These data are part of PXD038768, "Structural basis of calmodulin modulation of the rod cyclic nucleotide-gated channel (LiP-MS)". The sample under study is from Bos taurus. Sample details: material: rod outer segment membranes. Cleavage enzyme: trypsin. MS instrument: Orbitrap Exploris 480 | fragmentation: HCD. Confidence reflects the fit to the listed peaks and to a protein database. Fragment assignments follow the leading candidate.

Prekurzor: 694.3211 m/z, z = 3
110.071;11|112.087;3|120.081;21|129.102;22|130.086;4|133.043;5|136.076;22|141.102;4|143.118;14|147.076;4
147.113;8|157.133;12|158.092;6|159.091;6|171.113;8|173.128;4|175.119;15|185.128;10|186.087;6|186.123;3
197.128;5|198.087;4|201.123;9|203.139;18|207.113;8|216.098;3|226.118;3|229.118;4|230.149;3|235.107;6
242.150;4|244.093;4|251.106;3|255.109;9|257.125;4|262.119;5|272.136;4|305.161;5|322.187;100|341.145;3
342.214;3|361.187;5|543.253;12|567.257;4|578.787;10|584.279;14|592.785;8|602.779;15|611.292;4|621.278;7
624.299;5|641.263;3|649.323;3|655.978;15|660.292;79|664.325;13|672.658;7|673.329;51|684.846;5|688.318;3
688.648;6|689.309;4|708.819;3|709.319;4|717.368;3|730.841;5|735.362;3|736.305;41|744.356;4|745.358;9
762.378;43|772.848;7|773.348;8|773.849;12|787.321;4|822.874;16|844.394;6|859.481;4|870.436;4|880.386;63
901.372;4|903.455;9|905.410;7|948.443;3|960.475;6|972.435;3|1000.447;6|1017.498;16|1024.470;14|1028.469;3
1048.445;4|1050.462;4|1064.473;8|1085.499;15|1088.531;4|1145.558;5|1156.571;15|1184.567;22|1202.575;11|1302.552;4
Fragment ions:
- y1 +R, 175.12
- y2 +F, 322.19
- y6, 762.38
- y8 +AD, 948.44
- y12++, 673.33
- y13++ +D, 730.84
- y15++ +YW, 905.41
- y16+++ +R, 655.98
- b2 +DR, 272.14
- b4 +YW, 621.28
- b5 +D, 736.31
- b9++, 567.26
- b10++ +A, 602.78
- b11++ +D, 660.29
- b12++ +P, 708.82
- b14++ +VE, 822.87
- b15++ +D, 880.39
- y1-NH3, 158.09
- y2-NH3, 305.16
- y6-NH3, 745.36
- y10-NH3, 1184.57
- y10-NH3++, 592.79
- y12-H2O++, 664.33
- b2-NH3, 255.11
- b11-NH3, 1302.55
- parent-H2O+++, 688.32
- parent-NH3+++, 688.65
- int(PV), 197.13
- int(VE-CO), 201.12
- int(VE), 229.12
- Imm-R-NH3, 112.09
- Imm-F, 120.08
- Imm-Y, 136.08
- Imm-W, 159.09
- b12++ 13C, 709.32
ID: DRYWDSGPRADPVEDFR
Estimated confidence: 99%
Competing matches: -
Calculated monoisotopic mass: 2079.9399 Da | Mass error: +0.8 ppm | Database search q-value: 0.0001 | Organism: Bos taurus | Observed mass: 2079.941 Da | Residues the ladder does not order: Y3-W4, S6-R9, V13-E14